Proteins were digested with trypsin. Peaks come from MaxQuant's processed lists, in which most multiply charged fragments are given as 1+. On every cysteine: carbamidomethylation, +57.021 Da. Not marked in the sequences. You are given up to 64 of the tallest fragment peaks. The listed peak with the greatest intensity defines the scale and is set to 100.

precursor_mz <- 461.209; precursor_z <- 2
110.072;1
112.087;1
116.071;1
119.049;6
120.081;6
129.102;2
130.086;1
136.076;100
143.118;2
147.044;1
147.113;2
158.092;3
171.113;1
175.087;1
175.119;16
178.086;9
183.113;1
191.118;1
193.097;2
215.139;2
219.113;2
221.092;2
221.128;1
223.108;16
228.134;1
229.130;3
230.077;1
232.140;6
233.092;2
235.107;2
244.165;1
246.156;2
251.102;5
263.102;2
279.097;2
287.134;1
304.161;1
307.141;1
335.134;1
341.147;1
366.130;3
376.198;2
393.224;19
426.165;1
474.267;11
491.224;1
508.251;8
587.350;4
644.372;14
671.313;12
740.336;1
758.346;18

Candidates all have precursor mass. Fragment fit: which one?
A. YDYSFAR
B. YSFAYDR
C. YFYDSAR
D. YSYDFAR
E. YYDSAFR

YSYDFAR, option D. A count of matched b and y ions gives 5 for A, 4 for B, 3 for C, 7 for D and 3 for E.

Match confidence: confident, 99%
Assignments:
* 112.09 = imm. R-NH3
* 120.08 = imm. F
* 136.08 = imm. Y
* 158.09 = y1-NH3+
* 175.12 = y1+
* 191.12 = FA-CO internal
* 219.11 = FA internal
* 223.11 = a2+
* 229.13 = y2-NH3+
* 233.09 = b2-H2O+
* 235.11 = DF-CO internal
* 246.16 = y2+
* 251.10 = b2+
* 263.10 = DF internal
* 279.10 = YD internal
* 366.13 = SYD internal
* 376.20 = y3-NH3+
* 393.22 = y3+
* 426.17 = YDF internal
* 491.22 = y4-NH3+
* 508.25 = y4+
* 671.31 = y5+
* 740.34 = y6-H2O+
* 758.35 = y6+